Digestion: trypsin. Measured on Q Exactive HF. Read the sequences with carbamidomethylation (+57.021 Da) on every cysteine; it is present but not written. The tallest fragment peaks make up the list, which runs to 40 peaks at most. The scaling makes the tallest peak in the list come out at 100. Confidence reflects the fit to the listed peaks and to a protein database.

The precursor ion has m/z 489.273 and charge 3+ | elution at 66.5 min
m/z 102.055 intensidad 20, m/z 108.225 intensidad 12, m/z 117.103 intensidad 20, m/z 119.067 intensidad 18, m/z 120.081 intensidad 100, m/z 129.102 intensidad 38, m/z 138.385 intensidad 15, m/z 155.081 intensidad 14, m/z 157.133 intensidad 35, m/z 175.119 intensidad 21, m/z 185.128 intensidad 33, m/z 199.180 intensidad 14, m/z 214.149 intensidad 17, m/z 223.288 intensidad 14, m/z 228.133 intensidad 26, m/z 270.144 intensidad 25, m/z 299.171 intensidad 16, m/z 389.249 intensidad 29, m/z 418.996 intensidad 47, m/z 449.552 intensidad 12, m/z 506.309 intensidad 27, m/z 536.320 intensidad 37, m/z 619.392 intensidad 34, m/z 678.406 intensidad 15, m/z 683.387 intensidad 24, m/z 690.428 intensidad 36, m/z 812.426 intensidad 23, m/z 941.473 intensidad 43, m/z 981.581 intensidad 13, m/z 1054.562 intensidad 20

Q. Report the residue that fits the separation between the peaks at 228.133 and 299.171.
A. Observed difference: 71.038. Matching residue: alanine (A). Residue mass: 71.037.

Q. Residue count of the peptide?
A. Residue count: 13.

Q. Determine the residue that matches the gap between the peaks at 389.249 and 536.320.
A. Here the gap is 147.071, a match for phenylalanine (F) with its residue mass of 147.068.

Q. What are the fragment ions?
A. 120.081: imm F, 941.473: y8, 129.102: y1-H2O, 536.320: y5, 389.249: y4, 228.133: b2, 683.387: y6, 812.426: y7, 1054.562: y9, 102.055: imm E, 299.171: b3

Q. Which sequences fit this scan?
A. VQALLEEFFGGKK - high, 99%

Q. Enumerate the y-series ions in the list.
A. y4, y5, y6, y7, y8 and y9.